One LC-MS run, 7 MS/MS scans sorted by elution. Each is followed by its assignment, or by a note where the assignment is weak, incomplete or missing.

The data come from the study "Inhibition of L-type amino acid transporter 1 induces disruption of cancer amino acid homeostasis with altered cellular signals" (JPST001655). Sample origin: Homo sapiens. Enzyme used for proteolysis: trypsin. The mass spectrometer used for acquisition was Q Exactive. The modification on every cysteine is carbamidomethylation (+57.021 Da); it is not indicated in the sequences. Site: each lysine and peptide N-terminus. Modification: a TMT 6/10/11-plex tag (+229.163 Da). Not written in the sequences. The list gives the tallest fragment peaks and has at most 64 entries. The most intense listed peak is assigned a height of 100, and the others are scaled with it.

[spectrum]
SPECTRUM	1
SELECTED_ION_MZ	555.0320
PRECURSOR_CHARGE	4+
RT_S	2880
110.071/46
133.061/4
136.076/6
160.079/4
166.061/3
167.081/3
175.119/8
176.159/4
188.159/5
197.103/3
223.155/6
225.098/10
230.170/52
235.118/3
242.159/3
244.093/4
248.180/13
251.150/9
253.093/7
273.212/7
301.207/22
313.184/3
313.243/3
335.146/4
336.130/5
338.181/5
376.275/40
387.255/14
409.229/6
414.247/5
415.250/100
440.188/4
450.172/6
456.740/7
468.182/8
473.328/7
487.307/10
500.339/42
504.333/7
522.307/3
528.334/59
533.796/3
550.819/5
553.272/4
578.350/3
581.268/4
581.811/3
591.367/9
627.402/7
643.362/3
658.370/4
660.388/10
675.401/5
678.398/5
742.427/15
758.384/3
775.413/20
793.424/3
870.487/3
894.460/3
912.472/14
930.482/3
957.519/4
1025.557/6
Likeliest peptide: ANIVDQSHLHDS[Phospho]SQK (confidence 95%)
Monoisotopic mass: 2216.0993 Da | Mass error: -0.2 ppm | Matched intensity: 79% | Backbone bonds with an ion: 10 of 14 | Neutral mass: 2216.099 Da | Stretches of unproven order: H8-S12
Fragment matches: immonium H (110.071) | int. SH-CO (197.103) | int. HL-CO (223.155) | int. SH (225.098) | tag ion (230.170) | int. DQ (244.093) | int. HL (251.150) | int. HD (253.093) | a1 (273.212) | b1 (301.207) | int. SHL (338.181) | y1 (376.275) | a2 (387.255) | b2 (415.250) | y6-H3PO4^2+ (456.740) | int. DQSH (468.182) | y2-NH3 (487.307) | a3 (500.339) | y2 (504.333) | b3 (528.334) | y8-H3PO4^2+ (581.811) | y3 (591.367) | b4 (627.402) | y4-H3PO4 (660.388) | b5 (742.427) | y5-H3PO4 (775.413) | b6 (870.487) | y6-H3PO4 (912.472) | b7 (957.519) | y7-H3PO4 (1025.557)

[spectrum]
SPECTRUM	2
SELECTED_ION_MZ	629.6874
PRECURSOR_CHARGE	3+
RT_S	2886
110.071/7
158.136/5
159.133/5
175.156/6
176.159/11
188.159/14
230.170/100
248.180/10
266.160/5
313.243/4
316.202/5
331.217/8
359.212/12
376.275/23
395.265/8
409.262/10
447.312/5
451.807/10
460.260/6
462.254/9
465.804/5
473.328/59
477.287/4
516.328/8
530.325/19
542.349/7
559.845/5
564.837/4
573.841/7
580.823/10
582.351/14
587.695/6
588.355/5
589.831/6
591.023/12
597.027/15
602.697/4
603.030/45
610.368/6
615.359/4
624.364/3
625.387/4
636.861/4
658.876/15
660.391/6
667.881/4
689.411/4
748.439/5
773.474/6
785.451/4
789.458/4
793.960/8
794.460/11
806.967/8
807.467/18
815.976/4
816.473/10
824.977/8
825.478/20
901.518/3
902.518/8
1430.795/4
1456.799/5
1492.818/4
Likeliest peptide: ETKLESTS[Phospho]PK (confidence 80%) / ETKLES[Phospho]TSPK (confidence 10%) / ETKLEST[Phospho]SPK (confidence 5%)
Positional isomers that this scan does not fully resolve.
Neutral mass: 1886.040 Da
Fragment matches (best match): tag ion (230.170) | a1 (331.217) | b1 (359.212) | y1 (376.275) | b3^2+ (409.262) | b2 (460.260) | b4^2+ (465.804) | y2 (473.328) | b5^2+ (530.325) | y3-H3PO4 (542.349) | b6-H2O^2+ (564.837) | b6^2+ (573.841) | parent-H3PO4^3+ (597.027) | b7-H2O^2+ (615.359) | b7^2+ (624.364) | b8-H3PO4^2+ (658.876)

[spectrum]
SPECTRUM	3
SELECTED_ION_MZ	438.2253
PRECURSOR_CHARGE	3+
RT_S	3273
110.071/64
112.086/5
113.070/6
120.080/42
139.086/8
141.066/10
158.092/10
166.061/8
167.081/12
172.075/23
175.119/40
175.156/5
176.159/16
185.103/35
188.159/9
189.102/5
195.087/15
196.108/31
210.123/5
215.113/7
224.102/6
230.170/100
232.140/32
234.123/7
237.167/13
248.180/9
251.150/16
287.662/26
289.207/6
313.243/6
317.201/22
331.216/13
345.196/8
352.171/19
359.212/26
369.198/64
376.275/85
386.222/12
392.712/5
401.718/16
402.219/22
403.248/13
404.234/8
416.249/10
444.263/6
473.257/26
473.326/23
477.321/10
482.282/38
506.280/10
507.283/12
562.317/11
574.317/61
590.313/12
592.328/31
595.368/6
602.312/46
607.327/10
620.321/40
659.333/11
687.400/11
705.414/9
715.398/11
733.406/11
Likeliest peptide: SSS[Phospho]FLIHGR (confidence 95%)
Monoisotopic mass: 1311.6539 Da | Mass error: +0.1 ppm | Matched intensity: 45% | Backbone bonds with an ion: 7 of 8 | Neutral mass: 1311.654 Da | Stretches of unproven order: S3-F4
Fragment matches: immonium H (110.071) | immonium R-NH3 (112.086) | immonium F (120.080) | y1-NH3 (158.092) | y1 (175.119) | y3^2+ (185.103) | y2-NH3 (215.113) | tag ion (230.170) | y2 (232.140) | a1 (289.207) | b1 (317.201) | y3-NH3 (352.171) | y3 (369.198) | b2-H2O (386.222) | b2 (404.234) | b3-H3PO4 (473.257) | y4 (482.282) | y5 (595.368) | b4-H3PO4 (620.321) | b5-H3PO4 (733.406)

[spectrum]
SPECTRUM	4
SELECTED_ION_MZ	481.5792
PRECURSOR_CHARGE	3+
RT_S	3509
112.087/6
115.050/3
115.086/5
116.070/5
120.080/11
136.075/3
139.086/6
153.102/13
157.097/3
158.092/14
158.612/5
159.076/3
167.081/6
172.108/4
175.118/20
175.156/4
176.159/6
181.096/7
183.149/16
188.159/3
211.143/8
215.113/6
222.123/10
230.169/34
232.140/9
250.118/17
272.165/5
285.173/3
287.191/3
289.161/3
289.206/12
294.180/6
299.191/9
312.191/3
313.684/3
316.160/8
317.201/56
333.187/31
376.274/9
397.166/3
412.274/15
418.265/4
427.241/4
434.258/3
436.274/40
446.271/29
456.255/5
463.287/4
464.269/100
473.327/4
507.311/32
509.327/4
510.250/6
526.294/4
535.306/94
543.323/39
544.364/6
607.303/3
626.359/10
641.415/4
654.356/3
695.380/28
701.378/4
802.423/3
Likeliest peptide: SFAPST[Phospho]PLTGR (confidence 95%) / SFAPS[Phospho]TPLTGR (confidence 5%)
Positional isomers that this scan does not fully resolve.
Monoisotopic mass: 1441.7169 Da | Mass error: -0.8 ppm | Matched intensity: 73% | Backbone bonds with an ion: 8 of 10 | Neutral mass: 1441.716 Da | Stretches of unproven order: P4-T6
Fragment matches (best match): immonium R-NH3 (112.087) | immonium F (120.080) | y1-NH3 (158.092) | int. TG (159.076) | y1 (175.118) | int. PL-CO (183.149) | int. PL (211.143) | y2-NH3 (215.113) | tag ion (230.169) | y2 (232.140) | y5^2+ (272.165) | a1 (289.206) | int. PLT-H2O (294.180) | int. PLT (312.191) | y6-H3PO4^2+ (313.684) | y3-NH3 (316.160) | b1 (317.201) | y3 (333.187) | a2 (436.274) | y4 (446.271) | b2 (464.269) | a3 (507.311) | y5-NH3 (526.294) | b3 (535.306) | y5 (543.323) | y6-H3PO4 (626.359) | b5-H2O (701.378) | b6-H3PO4 (802.423)

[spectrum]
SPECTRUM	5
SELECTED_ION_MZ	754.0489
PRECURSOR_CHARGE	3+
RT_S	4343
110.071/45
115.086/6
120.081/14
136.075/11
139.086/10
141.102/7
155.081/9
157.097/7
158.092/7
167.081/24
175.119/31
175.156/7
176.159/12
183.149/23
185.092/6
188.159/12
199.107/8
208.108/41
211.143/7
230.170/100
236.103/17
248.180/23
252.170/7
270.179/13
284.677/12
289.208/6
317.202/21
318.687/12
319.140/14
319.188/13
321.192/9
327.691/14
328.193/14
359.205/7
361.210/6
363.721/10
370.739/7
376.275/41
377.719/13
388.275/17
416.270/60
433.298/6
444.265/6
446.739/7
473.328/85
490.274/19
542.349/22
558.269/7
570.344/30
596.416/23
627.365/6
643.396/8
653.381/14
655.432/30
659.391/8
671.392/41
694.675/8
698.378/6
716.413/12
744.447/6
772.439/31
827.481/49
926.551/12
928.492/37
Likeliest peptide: SVPGTTSS[Phospho]PLVGDIS[Phospho]PK (confidence 65%) / SVPGTTS[Phospho]SPLVGDIS[Phospho]PK (confidence 30%)
Positional isomers that this scan does not fully resolve.
Neutral mass: 2259.125 Da
Fragment matches (best match): int. PG (155.081) | int. VG (157.097) | int. PL-CO (183.149) | int. PL (211.143) | tag ion (230.170) | int. LVG (270.179) | a1 (289.208) | b1 (317.202) | y1 (376.275) | a2 (388.275) | b2 (416.270) | y2 (473.328) | y3-H3PO4 (542.349) | b4 (570.344) | a5 (643.396) | b5-H2O (653.381) | y4-H3PO4 (655.432) | b5 (671.392) | a6 (744.447) | b6 (772.439) | y6-H3PO4 (827.481) | y7-H3PO4 (926.551) | b8-H3PO4 (928.492)

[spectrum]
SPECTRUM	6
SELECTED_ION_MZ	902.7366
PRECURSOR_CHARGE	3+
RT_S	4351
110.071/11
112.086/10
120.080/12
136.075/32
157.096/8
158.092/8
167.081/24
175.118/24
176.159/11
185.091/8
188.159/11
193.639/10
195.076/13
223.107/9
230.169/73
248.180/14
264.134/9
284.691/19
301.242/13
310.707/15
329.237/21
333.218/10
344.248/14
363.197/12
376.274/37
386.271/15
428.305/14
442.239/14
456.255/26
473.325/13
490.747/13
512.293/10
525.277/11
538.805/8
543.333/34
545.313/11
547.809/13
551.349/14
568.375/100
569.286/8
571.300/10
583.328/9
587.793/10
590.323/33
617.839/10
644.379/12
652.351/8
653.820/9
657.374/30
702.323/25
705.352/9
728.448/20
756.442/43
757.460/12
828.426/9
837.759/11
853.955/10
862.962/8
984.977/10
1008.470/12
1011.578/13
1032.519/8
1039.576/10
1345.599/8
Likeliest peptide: RLS[Phospho]PPSSSAASSYSFS[Phospho]DLNSTR (confidence 55%) / RLS[Phospho]PPSSSAASSYS[Phospho]FSDLNSTR (confidence 40%)
Positional isomers that this scan does not fully resolve.
Neutral mass: 2705.188 Da
Fragment matches (best match): immonium R-NH3 (112.086) | immonium F (120.080) | immonium Y (136.075) | y1-NH3 (158.092) | y1 (175.118) | b1^2+ (193.639) | tag ion (230.169) | b3-H3PO4^2+ (284.691) | b4-H3PO4^2+ (333.218) | y3 (363.197) | b1 (386.271) | b8-H3PO4^2+ (512.293) | b9-H3PO4^2+ (547.809) | b3-H3PO4 (568.375) | b10-H3PO4^2+ (583.328) | b9-H2O^2+ (587.793) | y5 (590.323) | y6 (705.352) | y9-H3PO4 (1008.470) | y12-H3PO4 (1345.599)

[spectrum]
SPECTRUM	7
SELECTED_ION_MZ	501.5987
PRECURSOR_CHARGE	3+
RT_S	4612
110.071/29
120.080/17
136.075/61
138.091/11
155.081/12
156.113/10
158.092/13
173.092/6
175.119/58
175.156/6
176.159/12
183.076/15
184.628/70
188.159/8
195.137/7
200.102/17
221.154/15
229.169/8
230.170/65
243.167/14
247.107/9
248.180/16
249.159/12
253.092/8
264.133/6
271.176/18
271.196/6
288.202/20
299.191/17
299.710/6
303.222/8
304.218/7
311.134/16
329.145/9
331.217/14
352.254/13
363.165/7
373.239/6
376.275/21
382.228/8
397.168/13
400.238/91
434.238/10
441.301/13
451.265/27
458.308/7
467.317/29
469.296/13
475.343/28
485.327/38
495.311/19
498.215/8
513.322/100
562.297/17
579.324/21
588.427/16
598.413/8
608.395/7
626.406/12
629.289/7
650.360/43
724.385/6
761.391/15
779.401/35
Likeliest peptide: TS[Phospho]IIEAQYLR (confidence 98%)
Monoisotopic mass: 1501.7745 Da | Mass error: -0.1 ppm | Matched intensity: 55% | Backbone bonds with an ion: 8 of 9 | Neutral mass: 1501.774 Da | Stretches of unproven order: none
Fragment matches: immonium Y (136.075) | y1-NH3 (158.092) | y1 (175.119) | int. AQ (200.102) | tag ion (230.170) | y2-NH3 (271.176) | y2 (288.202) | a1 (303.222) | int. EAQ-H2O (311.134) | int. EAQ (329.145) | b1 (331.217) | int. AQY (363.165) | b2-H3PO4 (400.238) | y3-NH3 (434.238) | y3 (451.265) | b2 (498.215) | b3-H3PO4 (513.322) | y4-NH3 (562.297) | y4 (579.324) | b4-H3PO4 (626.406) | y5 (650.360) | b4 (724.385) | y6-H2O (761.391) | y6 (779.401)